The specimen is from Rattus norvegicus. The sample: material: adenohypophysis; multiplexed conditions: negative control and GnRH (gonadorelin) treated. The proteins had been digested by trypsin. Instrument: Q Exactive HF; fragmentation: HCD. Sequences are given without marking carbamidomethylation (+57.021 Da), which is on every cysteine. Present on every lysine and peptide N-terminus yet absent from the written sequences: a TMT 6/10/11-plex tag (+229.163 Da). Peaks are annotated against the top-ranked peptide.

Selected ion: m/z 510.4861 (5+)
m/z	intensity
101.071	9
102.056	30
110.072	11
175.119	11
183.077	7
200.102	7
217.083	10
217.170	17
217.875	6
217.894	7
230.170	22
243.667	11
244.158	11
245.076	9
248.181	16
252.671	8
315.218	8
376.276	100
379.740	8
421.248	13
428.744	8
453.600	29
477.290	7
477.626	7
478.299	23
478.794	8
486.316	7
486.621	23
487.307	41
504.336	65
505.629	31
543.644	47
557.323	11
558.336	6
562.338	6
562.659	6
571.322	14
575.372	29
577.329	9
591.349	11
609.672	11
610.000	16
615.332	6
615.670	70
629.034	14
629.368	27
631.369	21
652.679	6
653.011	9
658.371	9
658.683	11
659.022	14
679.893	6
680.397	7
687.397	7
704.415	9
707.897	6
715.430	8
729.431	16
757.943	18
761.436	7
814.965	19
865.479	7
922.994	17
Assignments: y1 at 376.276, b12+++ at 615.670, y2 at 504.336, b10+++ at 543.644, y2-NH3 at 487.307, b9+++ at 505.629, imm E at 102.056, y3 at 575.372, b7+++ at 453.600, b8+++ at 486.621, intact tag at 230.170, b6++ at 631.369, b10++ at 814.965, b9++ at 757.943, b12++ at 922.994, b8++ at 729.431, b13+++ M+1 at 659.022, b6+++ at 421.248, y2-NH3++ at 244.158, b13+++ at 658.683, int(TD) at 217.083, b11+++ at 577.329, y4 at 704.415, imm Q at 101.071, int(DE) at 245.076, y2++ at 252.671, int(AQ) at 200.102, b7++ M+1 at 680.397, b11++ at 865.479, b7++ at 679.893
Best candidate: RKPEYEPVGNTDEAQK (prob. 99%)
Mods: only the fixed ones
Formula: C103[13C]12H185N26[15N]3O35
Calculated mass: 2547.3902 Da
Precursor error: +1.6 ppm
Explained intensity: 67%
Bond coverage: 10 of 15
Measured neutral mass: 2547.394 Da